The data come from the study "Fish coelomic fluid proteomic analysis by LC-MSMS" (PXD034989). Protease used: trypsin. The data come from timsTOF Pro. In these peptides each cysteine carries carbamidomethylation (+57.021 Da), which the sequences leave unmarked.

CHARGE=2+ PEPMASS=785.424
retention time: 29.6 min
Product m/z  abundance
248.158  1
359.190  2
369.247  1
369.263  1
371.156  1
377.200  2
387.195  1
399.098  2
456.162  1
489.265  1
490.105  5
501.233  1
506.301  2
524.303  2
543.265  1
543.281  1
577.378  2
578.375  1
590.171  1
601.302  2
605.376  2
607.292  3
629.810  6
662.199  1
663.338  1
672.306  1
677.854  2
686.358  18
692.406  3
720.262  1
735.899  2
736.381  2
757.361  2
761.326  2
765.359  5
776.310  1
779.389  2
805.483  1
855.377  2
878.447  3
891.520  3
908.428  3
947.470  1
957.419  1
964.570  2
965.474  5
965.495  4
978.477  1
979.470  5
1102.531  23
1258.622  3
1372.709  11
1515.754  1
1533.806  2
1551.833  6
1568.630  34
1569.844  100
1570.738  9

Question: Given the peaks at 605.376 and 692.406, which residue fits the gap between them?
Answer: They sit 87.030 apart, and that matches serine (S) (residue mass 87.032).

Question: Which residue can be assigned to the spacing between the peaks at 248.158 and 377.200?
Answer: Subtraction gives 129.042, which matches the residue mass of glutamate (E) (129.043).

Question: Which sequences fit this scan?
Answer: VVLGVHSLSATEETK - 99%

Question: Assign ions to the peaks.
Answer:
mz,ion
248.158,y2
359.190,y3-H2O
369.247,b4
377.200,y3
543.265,y10-NH3++
577.378,a6
601.302,y11++
605.376,b6
607.292,y5
629.810,y12++
677.854,y13-NH3++
686.358,y13++
692.406,b7
735.899,y14++
765.359,y7
805.483,b8
878.447,y8
947.470,y9-H2O
965.474,y9
1102.531,y10
1258.622,y12
1569.844,precursor

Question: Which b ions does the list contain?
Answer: b4, b6, b7 and b8.

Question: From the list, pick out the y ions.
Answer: y2, y3, y5, y7, y8, y9, y10, y11, y12, y13 and y14.

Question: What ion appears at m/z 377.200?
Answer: At m/z 377.200 the ion is y3, which denotes the last 3 residues (ETK), charge 1+.